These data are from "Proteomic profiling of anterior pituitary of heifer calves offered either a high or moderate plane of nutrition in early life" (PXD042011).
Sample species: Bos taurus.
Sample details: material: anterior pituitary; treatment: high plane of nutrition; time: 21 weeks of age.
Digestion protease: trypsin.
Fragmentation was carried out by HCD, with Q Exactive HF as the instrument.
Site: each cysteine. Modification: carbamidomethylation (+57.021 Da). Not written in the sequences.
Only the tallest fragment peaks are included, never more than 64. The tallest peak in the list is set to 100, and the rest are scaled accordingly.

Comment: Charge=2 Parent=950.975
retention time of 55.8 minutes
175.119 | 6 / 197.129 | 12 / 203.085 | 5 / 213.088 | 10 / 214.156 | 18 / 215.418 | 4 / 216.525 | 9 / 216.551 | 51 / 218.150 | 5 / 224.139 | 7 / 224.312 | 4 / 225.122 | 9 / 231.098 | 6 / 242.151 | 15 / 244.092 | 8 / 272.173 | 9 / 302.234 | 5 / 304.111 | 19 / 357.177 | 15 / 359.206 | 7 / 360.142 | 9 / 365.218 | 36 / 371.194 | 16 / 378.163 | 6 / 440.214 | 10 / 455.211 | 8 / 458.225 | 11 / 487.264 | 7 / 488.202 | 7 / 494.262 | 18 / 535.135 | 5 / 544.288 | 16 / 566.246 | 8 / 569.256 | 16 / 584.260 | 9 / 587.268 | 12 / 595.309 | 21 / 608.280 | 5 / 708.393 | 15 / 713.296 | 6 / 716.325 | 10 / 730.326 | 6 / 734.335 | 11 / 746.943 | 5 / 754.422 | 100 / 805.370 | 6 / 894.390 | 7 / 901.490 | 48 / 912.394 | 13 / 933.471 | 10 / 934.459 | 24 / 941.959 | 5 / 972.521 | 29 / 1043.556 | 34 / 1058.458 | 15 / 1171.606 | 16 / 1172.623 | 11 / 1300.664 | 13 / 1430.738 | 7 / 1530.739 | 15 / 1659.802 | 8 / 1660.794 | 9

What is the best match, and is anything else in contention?
1. QLETEEQAAFPLGGASPR (prob. 99%)

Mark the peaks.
[(175.119, "y(1) +R"), (272.173, "y(2) +P"), (359.206, "y(3) +S"), (487.264, "y(5) +GA"), (544.288, "y(6) +G"), (754.422, "y(8) +PL"), (901.490, "y(9) +F"), (972.521, "y(10) +A"), (1043.556, "y(11) +A"), (1300.664, "y(13) +EQ"), (1659.802, "y(16) +ETE"), (242.151, "b(2) +QL"), (371.194, "b(3) +E"), (730.326, "b(6) +TEE"), (224.139, "b(2)-H2O"), (225.122, "b(2)-NH3"), (455.211, "b(4)-NH3"), (584.260, "b(5)-NH3"), (713.296, "b(6)-NH3"), (912.394, "b(8)-NH3"), (214.156, "a(2)"), (213.088, "internal ET-H2O"), (231.098, "internal ET"), (360.142, "internal ETE"), (488.202, "internal TEEQ"), (1660.794, "y(16) iso1")]

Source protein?
Amine oxidase [copper-containing] 3 (AOC3, Q9TTK6), residues 568 to 585; it is shared, with other genes numbering 2.

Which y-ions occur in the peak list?
y1, y2, y3, y5, y6, y8, y9, y10, y11, y13 and y16.

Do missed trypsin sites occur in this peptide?
None were missed.

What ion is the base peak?
It is y(8) at m/z 754.422: the last 8 residues (PLGGASPR), charge 1+.